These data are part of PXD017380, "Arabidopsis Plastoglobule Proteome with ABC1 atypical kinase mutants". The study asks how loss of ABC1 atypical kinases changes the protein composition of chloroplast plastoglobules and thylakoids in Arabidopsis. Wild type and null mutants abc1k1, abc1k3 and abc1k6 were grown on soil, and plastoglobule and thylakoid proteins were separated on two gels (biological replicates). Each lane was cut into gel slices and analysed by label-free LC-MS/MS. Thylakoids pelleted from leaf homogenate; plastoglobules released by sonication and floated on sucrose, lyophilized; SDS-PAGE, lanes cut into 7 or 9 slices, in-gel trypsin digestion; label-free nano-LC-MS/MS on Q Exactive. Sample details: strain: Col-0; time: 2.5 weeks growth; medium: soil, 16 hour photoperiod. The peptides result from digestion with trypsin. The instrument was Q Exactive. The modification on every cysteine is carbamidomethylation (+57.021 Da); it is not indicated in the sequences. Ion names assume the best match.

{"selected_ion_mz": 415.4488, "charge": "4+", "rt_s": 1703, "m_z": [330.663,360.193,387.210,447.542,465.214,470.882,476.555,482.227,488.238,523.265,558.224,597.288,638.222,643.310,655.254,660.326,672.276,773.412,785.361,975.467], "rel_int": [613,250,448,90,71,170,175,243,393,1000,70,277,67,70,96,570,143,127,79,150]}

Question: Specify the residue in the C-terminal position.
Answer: Arginine [R].

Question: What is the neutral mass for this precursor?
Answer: Neutral mass: 1657.766 Da; formula: (m/z − 1.00728) × 4.

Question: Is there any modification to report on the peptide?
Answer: No, there is none to report.

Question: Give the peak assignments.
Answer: y3 = 360.193, y4 = 523.265, y5 = 660.326, y5++ = 330.663, y6 = 773.412, y6++ = 387.210, y8 = 975.467, y8++ = 488.238, y10++ = 597.288, y12+++ = 482.227, b12+++ = 476.555

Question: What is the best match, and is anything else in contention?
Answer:
1) DVNHFASDIHYQGR [99%]

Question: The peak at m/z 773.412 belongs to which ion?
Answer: m/z: 773.412 | Ion: y6 | Description: the last 6 residues (IHYQGR), charge 1+

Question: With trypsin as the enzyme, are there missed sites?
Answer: None.

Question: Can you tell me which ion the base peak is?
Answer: m/z 523.265: y4, the last 4 residues (YQGR), charge 1+.